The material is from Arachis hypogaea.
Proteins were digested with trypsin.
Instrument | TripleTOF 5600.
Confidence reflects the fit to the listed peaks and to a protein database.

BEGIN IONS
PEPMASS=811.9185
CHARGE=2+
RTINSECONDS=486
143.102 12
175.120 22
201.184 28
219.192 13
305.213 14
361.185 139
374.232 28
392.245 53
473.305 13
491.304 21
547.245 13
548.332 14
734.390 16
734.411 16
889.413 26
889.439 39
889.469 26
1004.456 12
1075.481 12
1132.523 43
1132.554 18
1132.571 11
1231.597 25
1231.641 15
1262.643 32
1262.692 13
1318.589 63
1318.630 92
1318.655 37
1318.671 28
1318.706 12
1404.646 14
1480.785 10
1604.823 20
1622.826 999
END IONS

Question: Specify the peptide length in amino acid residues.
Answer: Residue count: 13.

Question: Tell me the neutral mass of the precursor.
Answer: It comes to 1621.822 Da, via (m/z − 1.00728) × 2.

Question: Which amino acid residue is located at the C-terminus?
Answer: Arginine, i.e. R.

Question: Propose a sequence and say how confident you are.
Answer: (+304.21)-SVGADTQIADGER (confidence 0.99)

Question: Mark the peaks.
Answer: 1622.826 parent | 361.185 y3 | 392.245 b1 | 1132.523 y11 | 889.439 y8 | 1262.643 b10 | 1231.597 y12 | 175.120 y1 | 491.304 b2 | 734.390 b5 | 548.332 b3 | 305.213 tag ion | 473.305 b2-H2O | 547.245 y5 | 1075.481 y10 | 1004.456 y9

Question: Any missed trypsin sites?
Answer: Missed sites: 0.